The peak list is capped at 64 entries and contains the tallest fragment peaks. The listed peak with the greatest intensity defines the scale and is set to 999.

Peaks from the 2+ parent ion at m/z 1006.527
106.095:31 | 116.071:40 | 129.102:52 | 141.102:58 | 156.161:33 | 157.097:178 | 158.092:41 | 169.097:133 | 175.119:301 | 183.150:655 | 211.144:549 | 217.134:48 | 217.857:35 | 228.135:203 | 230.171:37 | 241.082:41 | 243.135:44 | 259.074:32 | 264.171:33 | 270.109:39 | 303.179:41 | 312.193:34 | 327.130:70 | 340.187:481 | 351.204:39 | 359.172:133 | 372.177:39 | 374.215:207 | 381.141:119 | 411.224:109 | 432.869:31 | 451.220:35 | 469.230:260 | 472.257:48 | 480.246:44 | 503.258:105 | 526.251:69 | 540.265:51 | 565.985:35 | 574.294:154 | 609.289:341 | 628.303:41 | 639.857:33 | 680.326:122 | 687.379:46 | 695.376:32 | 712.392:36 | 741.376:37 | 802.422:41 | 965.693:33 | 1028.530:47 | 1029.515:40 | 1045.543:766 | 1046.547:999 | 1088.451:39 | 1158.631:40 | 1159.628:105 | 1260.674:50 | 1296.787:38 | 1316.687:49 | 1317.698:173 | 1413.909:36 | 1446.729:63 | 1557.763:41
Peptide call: (+43.01)-IAPLEEGTLPFNLAEAQR [near certain, 99%]
Formula: C89H142N24O29; Share of listed intensity explained: 74%; Bond coverage: 11 of 17; Protein: Electrogenic aspartate/glutamate antiporter SLC25A13, mitochondrial (SLC25A13, Q9UJS0); Taxon: Homo sapiens; Stretches of unproven order: P3-E6, G7-T8, P10-N12
Annotation: 129.102 = a1, 141.102 = int(AP-28), 157.097 = b1, 158.092 = y1-17, 169.097 = int(AP), 175.119 = y1, 183.150 = int(PL-28), 211.144 = int(PL), 228.135 = b2, 243.135 = int(LE), 303.179 = y2, 312.193 = int(TLP), 340.187 = int(PLE), 359.172 = int(PFN), 372.177 = int(LEE), 374.215 = y3, 411.224 = int(APLE), 469.230 = int(PLEE), 472.257 = int(LPFN), 503.258 = y4, 526.251 = int(PLEEG), 574.294 = y5, 687.379 = y6, 1045.543 = y9, 1046.547 = b10-18, 1158.631 = y10, 1316.687 = y12, 1557.763 = y14-17

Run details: Sample organism: Homo sapiens. Sample details: strain: U1810; material: lung cancer cell line cells; time: 32 h after transfection; method: TMT-10plex, HiRIEF, Q Exactive. Peptides were produced with trypsin as the protease. Tandem mass spectra were obtained by HCD.